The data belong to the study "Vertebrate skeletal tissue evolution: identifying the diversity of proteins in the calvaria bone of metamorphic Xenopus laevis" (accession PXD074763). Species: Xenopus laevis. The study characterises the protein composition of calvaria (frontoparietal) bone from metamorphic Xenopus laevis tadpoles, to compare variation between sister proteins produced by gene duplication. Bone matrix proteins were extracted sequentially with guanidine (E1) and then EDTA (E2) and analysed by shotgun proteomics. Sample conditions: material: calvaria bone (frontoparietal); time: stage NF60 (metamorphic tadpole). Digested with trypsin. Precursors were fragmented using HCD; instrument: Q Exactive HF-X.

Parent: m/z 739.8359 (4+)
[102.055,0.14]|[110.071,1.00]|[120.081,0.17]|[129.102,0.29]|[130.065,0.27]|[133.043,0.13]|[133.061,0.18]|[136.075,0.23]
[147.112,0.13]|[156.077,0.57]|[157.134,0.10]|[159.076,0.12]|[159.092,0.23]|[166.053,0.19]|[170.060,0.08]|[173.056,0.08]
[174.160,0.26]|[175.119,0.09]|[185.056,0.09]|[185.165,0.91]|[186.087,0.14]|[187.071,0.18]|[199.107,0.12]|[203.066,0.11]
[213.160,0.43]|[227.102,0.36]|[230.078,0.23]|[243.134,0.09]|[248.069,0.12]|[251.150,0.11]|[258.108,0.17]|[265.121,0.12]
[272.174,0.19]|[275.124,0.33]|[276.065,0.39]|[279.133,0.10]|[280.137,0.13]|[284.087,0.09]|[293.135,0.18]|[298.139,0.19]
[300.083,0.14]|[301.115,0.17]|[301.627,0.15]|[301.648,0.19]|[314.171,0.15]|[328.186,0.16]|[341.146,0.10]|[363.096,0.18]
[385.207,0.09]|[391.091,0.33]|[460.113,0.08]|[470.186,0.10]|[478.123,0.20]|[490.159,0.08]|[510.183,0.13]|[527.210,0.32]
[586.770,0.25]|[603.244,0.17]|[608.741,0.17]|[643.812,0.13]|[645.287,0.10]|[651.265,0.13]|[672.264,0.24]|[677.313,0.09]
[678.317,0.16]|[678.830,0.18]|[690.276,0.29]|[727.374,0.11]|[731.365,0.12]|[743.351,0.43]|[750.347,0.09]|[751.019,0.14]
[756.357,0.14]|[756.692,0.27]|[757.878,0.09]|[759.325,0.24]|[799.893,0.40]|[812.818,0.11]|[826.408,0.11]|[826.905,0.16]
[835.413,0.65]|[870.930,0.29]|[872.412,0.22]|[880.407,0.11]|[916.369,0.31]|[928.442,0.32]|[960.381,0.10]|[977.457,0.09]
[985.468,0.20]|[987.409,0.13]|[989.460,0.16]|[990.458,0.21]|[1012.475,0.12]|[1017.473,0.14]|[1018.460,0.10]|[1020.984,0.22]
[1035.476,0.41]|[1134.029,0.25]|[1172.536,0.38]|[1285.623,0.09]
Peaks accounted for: 156.08 is y1, 293.14 is y2, 645.29 is y5, 759.33 is y6, 872.41 is y7, 1035.48 is y8, 1172.54 is y9, 586.77 is y9^2, 1285.62 is y10, 678.83 is y11^2, 743.35 is y12^2, 799.89 is y13^2, 835.41 is y14^2, 870.93 is y15^2, 928.44 is y16^2, 985.47 is y17^2, 1020.98 is y18^2, 1134.03 is y20^2, 756.36 is y20^3, 213.16 is b2, 328.19 is b3, 603.24 is b5, 690.28 is b6, 916.37 is b8, 987.41 is b9, 275.12 is y2-18, 527.21 is y4-17, 1017.47 is y8-18, 826.41 is y14-18^2, 826.91 is y14-17^2, 1012.48 is y18-17^2, 672.26 is b6-18, 185.17 is a2, 159.08 is int DA-28, 185.06 is int DS-18, 186.09 is int AN, 187.07 is int DA, 199.11 is int PE-28, 203.07 is int DS, 227.10 is int PE, 230.08 is int ND, 243.13 is int LE, 248.07 is int DC(+57.02)-28, 251.15 is int LH, 258.11 is int DAA, 276.07 is int DC(+57.02), 298.14 is int PEA, 301.12 is int AND, 314.17 is int ALE, 363.10 is int C(+57.02)DS, 385.21 is int AALE, 391.09 is int DC(+57.02)D, 478.12 is int DC(+57.02)DS, 490.16 is int VDC(+57.02)D, 102.06 is Imm-E, 110.07 is Imm-H, 133.04 is Imm-C(cam), 136.08 is Imm-Y, 756.69 is y20^3 13C
Possible sequences:
  IVDC(+57.02)DSPEANDAALEALHYINTNHHH	0.99
Formula: C125H186N38O44S
Mass error: -2.1 ppm
Cleavages seen: 20 of 25
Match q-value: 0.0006
Cleavage: one end was not made by the enzyme